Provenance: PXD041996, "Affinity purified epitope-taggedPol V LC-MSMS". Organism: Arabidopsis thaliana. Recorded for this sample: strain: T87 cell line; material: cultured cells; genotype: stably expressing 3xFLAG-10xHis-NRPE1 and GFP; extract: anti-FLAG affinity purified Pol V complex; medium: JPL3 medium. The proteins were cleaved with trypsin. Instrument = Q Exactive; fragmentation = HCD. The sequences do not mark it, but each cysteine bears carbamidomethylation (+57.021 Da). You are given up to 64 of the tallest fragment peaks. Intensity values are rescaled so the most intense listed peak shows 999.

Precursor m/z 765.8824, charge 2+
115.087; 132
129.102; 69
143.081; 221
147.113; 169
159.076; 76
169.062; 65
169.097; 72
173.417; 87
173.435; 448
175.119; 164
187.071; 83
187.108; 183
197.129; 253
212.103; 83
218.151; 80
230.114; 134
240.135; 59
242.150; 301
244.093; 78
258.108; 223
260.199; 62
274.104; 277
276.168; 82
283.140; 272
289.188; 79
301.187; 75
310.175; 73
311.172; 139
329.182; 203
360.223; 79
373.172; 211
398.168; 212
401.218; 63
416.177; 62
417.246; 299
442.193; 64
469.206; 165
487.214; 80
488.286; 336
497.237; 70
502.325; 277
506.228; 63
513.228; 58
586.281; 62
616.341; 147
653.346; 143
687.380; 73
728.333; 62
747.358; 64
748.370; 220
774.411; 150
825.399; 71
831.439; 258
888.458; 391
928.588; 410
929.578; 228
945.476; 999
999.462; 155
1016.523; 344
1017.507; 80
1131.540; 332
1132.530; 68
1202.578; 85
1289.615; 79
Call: AAVSADAGGGSAQAGAAAK [99%]
Mods: none
Bond coverage: 17 of 18
Neutral mass: 1529.750 Da
Order taken from the database: none
Ions assigned: 115.087 -> a2; 129.102 -> y1-18; 143.081 -> b2; 147.113 -> y1; 159.076 -> internal SA; 169.097 -> internal VS-18; 187.071 -> internal AD; 187.108 -> internal VS; 218.151 -> y2; 242.150 -> b3; 244.093 -> internal DAG; 258.108 -> internal ADA; 274.104 -> internal SAD; 289.188 -> y3; 301.187 -> a4; 311.172 -> b4-18; 329.182 -> b4; 360.223 -> y4; 373.172 -> internal VSAD; 417.246 -> y5; 488.286 -> y6; 497.237 -> b6-18; 586.281 -> b7; 616.341 -> y7; 687.380 -> y8; 774.411 -> y9; 831.439 -> y10; 888.458 -> y11; 945.476 -> y12; 1016.523 -> y13; 1131.540 -> y14; 1202.578 -> y15; 1289.615 -> y16